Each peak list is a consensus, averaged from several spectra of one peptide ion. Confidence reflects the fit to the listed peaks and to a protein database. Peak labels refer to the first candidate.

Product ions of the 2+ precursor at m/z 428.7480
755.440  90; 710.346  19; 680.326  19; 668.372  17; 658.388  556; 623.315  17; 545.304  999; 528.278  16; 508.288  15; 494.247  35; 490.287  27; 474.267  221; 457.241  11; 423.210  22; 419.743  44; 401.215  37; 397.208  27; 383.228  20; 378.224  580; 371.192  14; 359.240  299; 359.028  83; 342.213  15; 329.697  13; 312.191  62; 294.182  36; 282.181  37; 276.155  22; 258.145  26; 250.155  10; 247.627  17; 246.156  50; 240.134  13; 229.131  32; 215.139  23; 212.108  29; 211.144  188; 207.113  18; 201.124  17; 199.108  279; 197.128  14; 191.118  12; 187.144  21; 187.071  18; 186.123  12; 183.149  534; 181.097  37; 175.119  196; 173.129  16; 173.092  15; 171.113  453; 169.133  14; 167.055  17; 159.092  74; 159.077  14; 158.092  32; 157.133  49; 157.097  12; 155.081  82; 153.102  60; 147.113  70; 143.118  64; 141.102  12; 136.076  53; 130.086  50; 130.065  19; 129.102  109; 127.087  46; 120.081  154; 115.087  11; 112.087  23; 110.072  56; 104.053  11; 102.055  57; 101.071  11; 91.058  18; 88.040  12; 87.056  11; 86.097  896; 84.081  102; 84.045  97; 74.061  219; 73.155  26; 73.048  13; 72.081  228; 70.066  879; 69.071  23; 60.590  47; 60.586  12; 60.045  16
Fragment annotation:
m/z 175.12: y(1)
m/z 246.16: y(2)
m/z 359.24: y(3)
m/z 474.27: y(4)
m/z 545.30: y(5)
m/z 658.39: y(6)
m/z 329.70: y(6) 2+
m/z 755.44: y(7)
m/z 378.22: y(7) 2+
m/z 199.11: b(2)
m/z 312.19: b(3)
m/z 383.23: b(4)
m/z 158.09: y(1)-NH3
m/z 229.13: y(2)-NH3
m/z 342.21: y(3)-NH3
m/z 457.24: y(4)-NH3
m/z 528.28: y(5)-NH3
m/z 181.10: b(2)-H2O
m/z 294.18: b(3)-H2O
m/z 74.06: a(1)
m/z 171.11: a(2)
m/z 419.74: prec-H2O 2+
m/z 159.08: int AD-CO
m/z 183.15: int PI-CO
m/z 187.07: int AD
m/z 211.14: int PI
m/z 282.18: int PIA
m/z 371.19: int ADLA
m/z 397.21: int PIAD
m/z 70.07: Imm-P
m/z 86.10: Imm-L/I
m/z 88.04: Imm-D
m/z 112.09: Imm-R-NH3
Peptide: TPIADLAR
ID confidence: 0.99
Calculated mass: 855.4814 Da; Share of listed intensity explained: 76%; Residues the ladder does not order: none

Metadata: The biological source of the sample is Escherichia coli. Fragmentation: HCD.